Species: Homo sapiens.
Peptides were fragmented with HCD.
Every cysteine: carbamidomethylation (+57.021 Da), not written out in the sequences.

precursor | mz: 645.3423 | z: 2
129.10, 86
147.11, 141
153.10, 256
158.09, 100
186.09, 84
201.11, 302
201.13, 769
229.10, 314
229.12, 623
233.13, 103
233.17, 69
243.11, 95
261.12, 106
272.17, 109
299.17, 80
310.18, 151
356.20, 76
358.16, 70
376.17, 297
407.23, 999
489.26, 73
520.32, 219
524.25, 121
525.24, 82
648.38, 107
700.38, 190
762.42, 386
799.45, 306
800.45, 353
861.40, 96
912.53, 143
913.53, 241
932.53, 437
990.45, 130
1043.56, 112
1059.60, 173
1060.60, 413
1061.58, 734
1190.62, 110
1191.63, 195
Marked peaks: 147.11 -> y1; 310.18 -> y2; 407.23 -> y3; 520.32 -> y4; 648.38 -> y5; 762.42 -> y6; 932.53 -> y8; 1061.58 -> y9; 1190.62 -> y10; 229.12 -> b2; 358.16 -> b3; 129.10 -> y1-H2O; 1043.56 -> y9-H2O; 201.13 -> a2; 233.13 -> PY-CO internal; 243.11 -> NQ internal; 261.12 -> PY internal; 356.20 -> LNQ internal
Sequence: VEEGLNQLPYK
Conf.: confident, 99%
PTMs: none
Chemical formula: C58H92N14O19
Calculated mass: 1288.6663 Da
Precursor error: +2.9 ppm
Cleavages seen: 9 of 10
Protein: Uracil phosphoribosyltransferase homolog (UPRT, Q96BW1)
Location: 148-158
Precursor neutral mass: 1288.670 Da
Residues whose order the peaks leave open: G4-L5